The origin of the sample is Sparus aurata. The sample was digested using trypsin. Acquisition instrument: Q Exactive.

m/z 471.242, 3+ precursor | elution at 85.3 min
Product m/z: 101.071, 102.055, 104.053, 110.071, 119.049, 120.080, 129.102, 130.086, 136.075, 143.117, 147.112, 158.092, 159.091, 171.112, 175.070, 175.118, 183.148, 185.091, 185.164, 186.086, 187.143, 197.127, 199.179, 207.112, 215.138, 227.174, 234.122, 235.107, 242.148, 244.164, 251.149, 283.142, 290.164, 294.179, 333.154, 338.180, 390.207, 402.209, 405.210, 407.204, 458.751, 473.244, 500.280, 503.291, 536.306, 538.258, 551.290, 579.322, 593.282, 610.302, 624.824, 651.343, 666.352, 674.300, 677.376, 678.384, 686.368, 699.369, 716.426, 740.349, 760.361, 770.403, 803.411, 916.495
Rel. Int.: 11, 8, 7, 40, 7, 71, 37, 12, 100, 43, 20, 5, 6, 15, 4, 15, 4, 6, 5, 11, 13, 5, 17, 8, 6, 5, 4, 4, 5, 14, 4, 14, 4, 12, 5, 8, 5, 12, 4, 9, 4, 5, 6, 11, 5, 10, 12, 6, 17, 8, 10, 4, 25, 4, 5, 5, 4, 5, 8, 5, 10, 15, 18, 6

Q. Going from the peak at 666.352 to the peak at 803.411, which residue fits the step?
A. The residue mass of histidine (H) is 137.059, which matches the gap of 137.059.

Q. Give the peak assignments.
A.
175.118	y(1) +R
390.207	y(3) +QS
503.291	y(4) +L
666.352	y(5) +Y
803.411	y(6) +H
402.209	y(6)(2+)
916.495	y(7) +L
458.751	y(7)(2+)
551.290	y(9)(2+) +GQ
624.824	y(10)(2+) +F
158.092	y(1)-17
283.142	a(2)
186.086	internal GQ
242.148	internal QL
251.149	internal LH
333.154	internal FGQ
405.210	internal YLQ
101.071	imm. Q
110.071	imm. H
120.080	imm. F
136.075	imm. Y

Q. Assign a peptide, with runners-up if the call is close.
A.
  YFGQLHYLQSR (99%)

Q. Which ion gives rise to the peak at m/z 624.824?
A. mz=624.824; ion=y(10)(2+); description=the last 10 residues (FGQLHYLQSR), charge 2+